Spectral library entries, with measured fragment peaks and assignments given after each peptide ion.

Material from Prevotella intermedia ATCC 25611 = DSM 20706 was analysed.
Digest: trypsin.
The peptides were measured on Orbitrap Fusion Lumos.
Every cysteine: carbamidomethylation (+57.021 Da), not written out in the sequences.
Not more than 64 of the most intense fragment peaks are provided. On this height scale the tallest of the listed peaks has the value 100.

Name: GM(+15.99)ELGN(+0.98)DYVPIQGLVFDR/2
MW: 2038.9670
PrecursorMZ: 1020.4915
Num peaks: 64
124.04 11
133.09 2
136.08 4 imm(Y)
141.07 4 b2-CH4SO
175.12 21 y1
188.04 10
197.13 2 internal VP
205.06 23 b2
211.14 2 internal PI
235.14 3
243.13 2 internal EL
270.11 11 b3-CH4SO
277.09 4 internal M(+15.99)E
279.13 3
288.08 3 internal GN(+0.98)D
290.15 4 y2
299.17 2 internal IQG
320.16 2
334.11 31 b3
339.17 2
339.20 5 internal PIQ
383.19 7 b4-CH4SO
388.15 2
390.17 3 internal M(+15.99)EL
396.22 2 internal PIQG
419.20 3 a4
420.19 3 y3-NH3
437.21 9 y3
440.21 3 b5-CH4SO
447.19 5 b4
452.15 2
481.31 3
504.21 2 b5
509.31 3 internal PIQGL
522.22 2
536.28 7 y4
608.38 3 internal PIQGLV
649.37 2 y5
706.39 13 y6
716.26 2 b7-H2O
734.27 2 b7
818.43 2
834.45 8 y7
870.47 3
1002.56 3
1003.48 3
1027.56 6 y9-NH3
1044.58 100 y9
1143.65 13 y10
1201.67 3
1306.72 14 y11
1307.72 19 y11 iso1
1360.74 3
1421.74 10 y12
1422.74 12 y12 iso1
1519.75 2 y13-NH3
1522.80 2
1536.77 7 y13
1537.77 11 y13 iso1
1577.78 2
1593.79 20 y14
1594.79 29 y14 iso1
1706.88 2 y15
1707.86 3
P(correct): 98%